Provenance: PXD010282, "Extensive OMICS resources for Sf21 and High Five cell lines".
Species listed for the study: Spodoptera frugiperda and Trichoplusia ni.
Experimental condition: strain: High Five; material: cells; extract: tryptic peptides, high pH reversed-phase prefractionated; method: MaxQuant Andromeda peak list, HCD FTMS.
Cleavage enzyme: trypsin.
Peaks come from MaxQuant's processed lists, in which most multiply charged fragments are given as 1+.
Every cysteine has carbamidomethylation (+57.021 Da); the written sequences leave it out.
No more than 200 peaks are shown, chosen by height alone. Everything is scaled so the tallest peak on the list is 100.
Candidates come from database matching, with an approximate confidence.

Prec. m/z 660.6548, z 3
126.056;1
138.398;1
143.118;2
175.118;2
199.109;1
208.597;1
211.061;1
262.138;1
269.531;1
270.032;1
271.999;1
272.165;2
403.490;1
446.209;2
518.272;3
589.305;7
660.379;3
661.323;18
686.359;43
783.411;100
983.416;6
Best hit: AVQM[Oxidation]YTSEGLTPPAGAGASR - very likely
Calculated mass: 1978.9418 Da
Error: +0.4 ppm
Bond coverage: 7 of 19
Protein's organism: Trichoplusia ni
Neutral mass: 1978.943 Da
Order not fixed by the main ion series: A1-M4, Y5-G9, L10-T11, G15-S19
Explained peaks: 175.118 = y1; 518.272 = y6; 589.305 = y7; 686.359 = y8; 783.411 = y9; 446.209 = b4; 983.416 = b9; 143.118 = a2; 199.109 = int. TP